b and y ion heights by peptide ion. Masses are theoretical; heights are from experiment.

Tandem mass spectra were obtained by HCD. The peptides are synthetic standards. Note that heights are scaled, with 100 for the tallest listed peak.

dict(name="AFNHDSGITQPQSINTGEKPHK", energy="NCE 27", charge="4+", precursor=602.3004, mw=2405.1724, data=[(147.113, 3, "y1"), (191.116, 1, "y3^2"), (381.224, 3, "y3"), (421.693, 2, "b8^2"), (445.905, 24, "y12^3"), (472.217, 7, "b9^2"), (512.283, 2, "y9^2"), (536.246, 3, "b10^2"), (555.799, 5, "y10^2"), (619.828, 3, "y11^2"), (668.354, 100, "y12^2"), (729.295, 13, "b7"), (732.384, 3, "y13^2"), (782.908, 6, "y14^2"), (842.379, 20, "b8"), (910.474, 2, "y8"), (943.427, 5, "b9"), (1071.485, 6, "b10"), (1110.590, 3, "y10")])

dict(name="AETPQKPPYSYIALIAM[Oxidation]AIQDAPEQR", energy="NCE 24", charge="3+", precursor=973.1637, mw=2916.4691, data=[(175.119, 15, "y1"), (303.178, 10, "y2"), (529.273, 100, "y4"), (600.310, 17, "y5"), (631.806, 6, "b11^2"), (655.341, 10, "b6"), (688.348, 7, "b12^2"), (715.337, 35, "y6"), (723.867, 41, "b13^2"), (780.409, 24, "b14^2"), (836.951, 16, "b15^2"), (843.396, 38, "y7"), (872.469, 15, "b16^2"), (945.987, 20, "b17^2"), (953.491, 6, "y17^2"), (956.480, 25, "y8"), (981.506, 20, "b18^2"), (1027.517, 23, "y9"), (1038.048, 6, "b19^2"), (1132.075, 6, "y20^2"), (1159.590, 12, "b21^2"), (1174.552, 17, "y10"), (1195.109, 11, "b22^2"), (1196.122, 10, "y21^2"), (1243.635, 9, "b23^2"), (1245.589, 19, "y11"), (1308.157, 7, "b24^2"), (1308.678, 5, "y23^2"), (1358.673, 11, "y12"), (1559.810, 8, "b14"), (1672.895, 7, "b15")])

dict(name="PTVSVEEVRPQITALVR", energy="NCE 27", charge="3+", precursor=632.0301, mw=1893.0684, data=[(175.119, 11, "y1"), (199.108, 30, "b2"), (298.176, 11, "b3"), (385.208, 8, "b4"), (499.269, 4, "b9^2"), (576.864, 15, "y10^2"), (613.319, 9, "b6"), (641.385, 10, "y11^2"), (705.907, 41, "y12^2"), (755.441, 25, "y13^2"), (798.957, 90, "y14^2"), (848.491, 100, "y15^2"), (899.015, 55, "y16^2")])